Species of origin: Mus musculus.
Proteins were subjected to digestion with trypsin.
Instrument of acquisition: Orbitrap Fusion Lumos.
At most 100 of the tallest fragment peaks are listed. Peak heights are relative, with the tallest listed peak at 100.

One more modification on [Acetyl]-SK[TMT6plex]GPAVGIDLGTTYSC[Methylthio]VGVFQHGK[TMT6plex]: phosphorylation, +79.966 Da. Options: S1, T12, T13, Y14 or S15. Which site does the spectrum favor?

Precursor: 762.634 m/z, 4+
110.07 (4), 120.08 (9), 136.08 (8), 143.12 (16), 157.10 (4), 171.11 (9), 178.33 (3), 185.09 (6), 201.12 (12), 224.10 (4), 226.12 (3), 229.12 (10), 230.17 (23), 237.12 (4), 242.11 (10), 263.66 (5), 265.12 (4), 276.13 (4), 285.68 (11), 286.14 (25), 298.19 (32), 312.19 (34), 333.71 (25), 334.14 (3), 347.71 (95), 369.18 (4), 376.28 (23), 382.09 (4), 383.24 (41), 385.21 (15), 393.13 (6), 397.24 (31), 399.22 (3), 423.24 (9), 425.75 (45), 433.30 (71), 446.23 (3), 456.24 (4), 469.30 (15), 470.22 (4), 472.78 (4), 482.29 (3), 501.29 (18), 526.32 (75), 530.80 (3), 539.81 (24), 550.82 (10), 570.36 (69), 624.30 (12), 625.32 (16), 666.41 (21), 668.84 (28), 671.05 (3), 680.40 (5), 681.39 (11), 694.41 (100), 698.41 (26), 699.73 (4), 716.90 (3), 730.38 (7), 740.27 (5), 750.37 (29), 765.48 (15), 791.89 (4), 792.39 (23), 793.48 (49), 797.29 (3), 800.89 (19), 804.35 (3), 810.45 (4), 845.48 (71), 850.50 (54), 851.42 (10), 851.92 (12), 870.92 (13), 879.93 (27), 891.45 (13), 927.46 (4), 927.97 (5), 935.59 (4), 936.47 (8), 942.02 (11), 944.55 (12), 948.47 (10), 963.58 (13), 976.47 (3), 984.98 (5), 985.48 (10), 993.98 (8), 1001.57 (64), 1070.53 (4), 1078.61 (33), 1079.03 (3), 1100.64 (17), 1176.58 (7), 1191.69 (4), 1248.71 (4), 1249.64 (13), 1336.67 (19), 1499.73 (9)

The location is S1: [Acetyl]-S[Phospho]K[TMT6plex]GPAVGIDLGTTYSC[Methylthio]VGVFQHGK[TMT6plex]. Checked against b3 at 624.30, y14++ at 879.93 and b6 at 891.45: S1 fits, no fit for T12. The signal assigned to b5 at 792.39, y12++ at 800.89 and y14++ at 879.93 is compatible with S1 and not with T13. For y11++ at 750.37, b5 at 792.39 and y14++ at 879.93, S1 gives a match and placement on Y14 gives none.

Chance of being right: 99%
Labelled peaks: 694.41 = b5-H3PO4, 347.71 = b5-H3PO4++, 526.32 = b3-H3PO4, 433.30 = y2, 845.48 = y5, 570.36 = y3, 1001.57 = y7, 850.50 = b7-H3PO4, 793.48 = b6-H3PO4, 425.75 = b7-H3PO4++, 312.19 = b4-H3PO4++, 1078.61 = b9-H3PO4, 397.24 = b6-H3PO4++, 750.37 = y11++, 668.84 = y10++, 879.93 = y14++, 698.41 = y4, 286.14 = internal GID, 539.81 = b9-H3PO4++, 376.28 = y1, 230.17 = intact tag, 792.39 = b5, 800.89 = y12++, 1336.67 = y10, 501.29 = y7++, 1100.64 = y8, 625.32 = y9++, 143.12 = internal AV-CO, 469.30 = b2-H3PO4, 385.21 = internal VGID, 1249.64 = y9, 870.92 = y14-H2O++, 891.45 = b6, 963.58 = b8-H3PO4, 624.30 = b3, 201.12 = internal ID-CO, 851.92 = y13++ iso1, 944.55 = y6, 285.68 = y3++, 681.39 = y4-NH3, 985.48 = y16-NH3++, 948.47 = b7, 851.42 = y13++, 550.82 = y8++, 229.12 = internal ID, 120.08 = Imm-F, 1499.73 = y11, 171.11 = internal AV, 423.24 = y5++, 993.98 = y16++, 136.08 = Imm-Y, 936.47 = y15++, 1176.58 = b9, 393.13 = internal SC[Methylthio]VG, 927.97 = y15-H2O++ iso1, 984.98 = y16-H2O++, 263.66 = b3-H3PO4++, 680.40 = y4-H2O, 110.07 = Imm-H, 1191.69 = b10-H3PO4, 1248.71 = b11-H3PO4, 157.10 = internal VG, 265.12 = internal TY, 472.78 = y6++, 237.12 = internal TY-CO, 276.13 = internal FQ, 927.46 = y15-H2O++, 791.89 = y12-H2O++, 1079.03 = y18++, 226.12 = internal GPA, 399.22 = internal GIDL, 446.23 = b6++, 482.29 = b8-H3PO4++